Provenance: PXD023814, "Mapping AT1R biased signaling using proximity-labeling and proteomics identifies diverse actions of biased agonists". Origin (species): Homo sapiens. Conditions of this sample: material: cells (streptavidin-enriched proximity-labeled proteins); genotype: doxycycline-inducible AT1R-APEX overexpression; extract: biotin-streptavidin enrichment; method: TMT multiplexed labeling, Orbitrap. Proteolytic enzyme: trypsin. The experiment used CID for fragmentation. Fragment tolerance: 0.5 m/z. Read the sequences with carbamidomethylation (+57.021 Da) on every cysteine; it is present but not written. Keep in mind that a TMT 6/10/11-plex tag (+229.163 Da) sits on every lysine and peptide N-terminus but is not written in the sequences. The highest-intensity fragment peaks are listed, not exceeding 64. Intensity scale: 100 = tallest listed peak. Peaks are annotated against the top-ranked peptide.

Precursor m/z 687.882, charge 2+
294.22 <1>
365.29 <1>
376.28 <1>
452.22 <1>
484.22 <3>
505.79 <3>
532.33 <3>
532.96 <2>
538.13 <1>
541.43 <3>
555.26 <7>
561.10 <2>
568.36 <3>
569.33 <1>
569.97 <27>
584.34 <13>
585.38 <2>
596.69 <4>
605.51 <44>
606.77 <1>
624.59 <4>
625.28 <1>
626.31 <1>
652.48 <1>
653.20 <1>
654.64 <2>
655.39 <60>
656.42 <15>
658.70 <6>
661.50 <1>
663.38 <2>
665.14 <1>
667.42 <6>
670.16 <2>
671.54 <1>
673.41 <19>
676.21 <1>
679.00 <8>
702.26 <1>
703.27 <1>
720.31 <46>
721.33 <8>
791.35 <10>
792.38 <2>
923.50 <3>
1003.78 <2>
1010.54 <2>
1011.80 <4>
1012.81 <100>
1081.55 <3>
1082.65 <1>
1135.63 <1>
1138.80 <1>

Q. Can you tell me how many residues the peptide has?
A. The peptide is 12 residues long.

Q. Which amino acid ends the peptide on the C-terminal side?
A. Phenylalanine (F)

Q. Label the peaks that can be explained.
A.
452.22,y5
584.34,b3
585.38,b3 iso1
655.39,b4
656.42,b4 iso1
679.00,parent-H2O^2
720.31,y8
721.33,y8 iso1
791.35,y9
923.50,b7
1010.54,b8
1081.55,b9
1082.65,b9 iso1

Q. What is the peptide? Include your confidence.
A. {"QLLAPGNSAGAF": "99%"}

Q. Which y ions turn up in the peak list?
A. y5, y8 and y9.